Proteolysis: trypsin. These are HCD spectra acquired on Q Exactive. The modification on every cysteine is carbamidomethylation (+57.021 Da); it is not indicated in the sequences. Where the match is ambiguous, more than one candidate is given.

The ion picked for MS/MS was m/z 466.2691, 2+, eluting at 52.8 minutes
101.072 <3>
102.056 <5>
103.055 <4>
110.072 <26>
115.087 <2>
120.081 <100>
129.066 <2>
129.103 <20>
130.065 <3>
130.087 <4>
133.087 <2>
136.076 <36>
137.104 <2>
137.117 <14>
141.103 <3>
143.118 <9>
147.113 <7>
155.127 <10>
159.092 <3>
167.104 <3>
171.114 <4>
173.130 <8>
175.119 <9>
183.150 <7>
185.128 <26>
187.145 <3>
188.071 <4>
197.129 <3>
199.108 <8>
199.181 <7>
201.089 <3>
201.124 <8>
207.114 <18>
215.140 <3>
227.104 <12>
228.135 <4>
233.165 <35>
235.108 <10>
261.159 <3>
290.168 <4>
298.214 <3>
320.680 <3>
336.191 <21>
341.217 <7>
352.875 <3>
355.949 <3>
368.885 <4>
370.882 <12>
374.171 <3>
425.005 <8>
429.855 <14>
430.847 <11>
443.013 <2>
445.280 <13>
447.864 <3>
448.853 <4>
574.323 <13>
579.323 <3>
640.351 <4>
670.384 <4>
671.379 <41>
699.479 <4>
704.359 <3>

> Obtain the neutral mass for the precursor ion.
The value is 930.524 Da, the product of (m/z − 1.00728) and 2.

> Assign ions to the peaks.
y1 (185.128), y2 (298.214), y3 (445.280), y4 (574.323), y5 (671.379), y5++ (336.191), b2 (261.159), a2 (233.165), internal-PE-CO (199.108), internal-PE (227.104), internal-PEF (374.171), E immonium (102.056), F immonium (120.081)

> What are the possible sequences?
FIPEFIR[Label:13C(6)15N(4)] - confident, 98%

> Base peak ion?
That peak, m/z 120.081, is F immonium: the immonium ion of phenylalanine.